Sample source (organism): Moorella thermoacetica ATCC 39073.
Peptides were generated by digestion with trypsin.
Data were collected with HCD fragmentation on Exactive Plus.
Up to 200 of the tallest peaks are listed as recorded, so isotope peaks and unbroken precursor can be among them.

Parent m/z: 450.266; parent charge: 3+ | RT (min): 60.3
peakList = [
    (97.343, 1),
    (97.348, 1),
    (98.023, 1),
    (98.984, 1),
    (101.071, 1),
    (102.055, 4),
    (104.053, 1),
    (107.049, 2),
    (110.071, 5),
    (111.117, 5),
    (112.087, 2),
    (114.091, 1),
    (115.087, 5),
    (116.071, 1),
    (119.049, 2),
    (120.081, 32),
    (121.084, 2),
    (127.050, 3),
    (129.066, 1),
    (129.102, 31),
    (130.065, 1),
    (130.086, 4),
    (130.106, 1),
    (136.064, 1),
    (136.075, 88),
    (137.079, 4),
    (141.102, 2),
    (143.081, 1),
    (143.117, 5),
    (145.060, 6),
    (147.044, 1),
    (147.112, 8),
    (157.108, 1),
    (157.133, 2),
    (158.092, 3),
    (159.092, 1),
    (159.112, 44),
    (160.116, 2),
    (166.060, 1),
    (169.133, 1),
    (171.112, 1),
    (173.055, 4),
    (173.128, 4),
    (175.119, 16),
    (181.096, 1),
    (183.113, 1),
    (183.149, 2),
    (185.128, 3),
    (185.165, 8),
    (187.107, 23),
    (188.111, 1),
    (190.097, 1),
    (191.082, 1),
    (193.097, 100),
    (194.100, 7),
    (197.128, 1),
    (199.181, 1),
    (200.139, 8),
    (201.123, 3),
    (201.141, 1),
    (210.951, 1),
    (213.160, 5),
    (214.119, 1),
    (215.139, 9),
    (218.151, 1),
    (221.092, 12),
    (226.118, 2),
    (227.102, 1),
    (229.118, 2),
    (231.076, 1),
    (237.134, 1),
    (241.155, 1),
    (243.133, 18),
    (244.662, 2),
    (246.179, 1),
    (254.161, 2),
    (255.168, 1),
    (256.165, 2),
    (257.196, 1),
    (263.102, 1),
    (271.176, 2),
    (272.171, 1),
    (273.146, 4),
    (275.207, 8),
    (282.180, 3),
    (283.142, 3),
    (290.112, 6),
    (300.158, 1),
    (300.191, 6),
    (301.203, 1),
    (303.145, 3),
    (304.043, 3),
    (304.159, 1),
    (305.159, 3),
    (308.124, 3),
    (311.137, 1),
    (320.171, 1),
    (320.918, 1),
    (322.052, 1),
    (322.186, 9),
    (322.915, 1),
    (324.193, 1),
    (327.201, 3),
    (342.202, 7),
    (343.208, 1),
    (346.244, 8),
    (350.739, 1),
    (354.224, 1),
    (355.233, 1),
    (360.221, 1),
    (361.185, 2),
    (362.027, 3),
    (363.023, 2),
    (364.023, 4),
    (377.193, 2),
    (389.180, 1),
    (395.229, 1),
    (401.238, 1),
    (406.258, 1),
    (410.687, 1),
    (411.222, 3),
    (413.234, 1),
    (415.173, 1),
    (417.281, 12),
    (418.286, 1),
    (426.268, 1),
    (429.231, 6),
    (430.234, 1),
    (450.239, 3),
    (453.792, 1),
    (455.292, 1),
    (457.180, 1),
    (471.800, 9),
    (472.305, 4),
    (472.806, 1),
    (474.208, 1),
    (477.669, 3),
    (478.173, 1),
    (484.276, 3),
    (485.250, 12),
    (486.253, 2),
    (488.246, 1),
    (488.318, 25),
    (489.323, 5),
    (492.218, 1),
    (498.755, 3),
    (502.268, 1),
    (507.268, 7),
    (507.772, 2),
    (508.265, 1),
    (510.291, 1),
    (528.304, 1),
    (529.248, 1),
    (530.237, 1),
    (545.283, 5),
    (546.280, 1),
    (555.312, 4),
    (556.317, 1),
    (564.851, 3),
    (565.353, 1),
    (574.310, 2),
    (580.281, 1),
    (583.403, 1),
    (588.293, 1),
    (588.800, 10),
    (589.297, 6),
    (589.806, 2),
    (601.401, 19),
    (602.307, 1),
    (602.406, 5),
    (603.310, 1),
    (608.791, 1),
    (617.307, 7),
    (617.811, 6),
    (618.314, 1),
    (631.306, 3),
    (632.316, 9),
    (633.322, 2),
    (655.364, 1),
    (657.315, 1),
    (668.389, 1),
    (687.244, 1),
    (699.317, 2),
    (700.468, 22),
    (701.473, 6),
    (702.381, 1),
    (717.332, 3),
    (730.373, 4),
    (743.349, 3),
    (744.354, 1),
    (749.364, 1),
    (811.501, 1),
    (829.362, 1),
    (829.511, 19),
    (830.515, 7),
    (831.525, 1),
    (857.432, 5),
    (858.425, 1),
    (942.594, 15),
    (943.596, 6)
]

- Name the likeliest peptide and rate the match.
  1. GYSVLEVIAAAKK [firm]

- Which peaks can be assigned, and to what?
  102.06: imm(E), 115.09: internal AA-CO, 129.10: y1-H2O, 130.09: y1-NH3, 130.11: y1-H2O isotope, 136.08: imm(Y), 137.08: imm(Y) isotope, 143.08: internal AA, 147.11: y1, 157.13: internal IA-CO, 159.11: internal SV-CO, 160.12: internal SV-CO isotope, 185.13: internal IA, 185.17: internal VL-CO, 187.11: internal SV, 188.11: internal SV isotope, 193.10: a2, 194.10: a2 isotope, 200.14: internal AK, 201.12: internal EV-CO, 201.14: internal AK isotope, 213.16: internal VL, 214.12: internal AAA, 215.14: internal LE-CO, 221.09: b2, 229.12: internal EV, 243.13: internal LE, 244.66: y5++, 256.17: internal IAA, 257.20: y2-H2O, 271.18: internal AAK, 275.21: y2, 282.18: internal SVL-H2O, 290.11: b3-H2O, 300.19: internal SVL, 301.20: y6++, 308.12: b3, 324.19: internal VLE-H2O, 327.20: internal IAAA, 342.20: internal VLE, 343.21: internal VLE isotope, 346.24: y3, 350.74: y7++, 355.23: internal VIAA, 389.18: b4-H2O, 406.26: y8-H2O++, 417.28: y4, 418.29: y4 isotope, 429.23: internal SVLE, 430.23: internal SVLE isotope, 471.80: y9++, 472.31: y9++ isotope, 472.81: y9++ 2nd isotope, 488.32: y5, 489.32: y5 isotope, 502.27: b5-H2O, 564.85: y11++, 565.35: y11++ isotope, 601.40: y6, 602.41: y6 isotope, 631.31: b6-H2O, 700.47: y7, 701.47: y7 isotope, 730.37: b7-H2O, 811.50: y8-H2O, 829.51: y8, 830.52: y8 isotope, 831.53: y8 2nd isotope, 942.59: y9, 943.60: y9 isotope

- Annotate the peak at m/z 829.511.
  m/z 829.511 is assigned as y8, that is, the last 8 residues (EVIAAAKK), charge 1+.

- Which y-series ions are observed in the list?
  y1, y2, y3, y4, y5, y6, y7, y8, y9 and y11.

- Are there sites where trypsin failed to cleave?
  Cleavage did not occur after K12; the total is 1.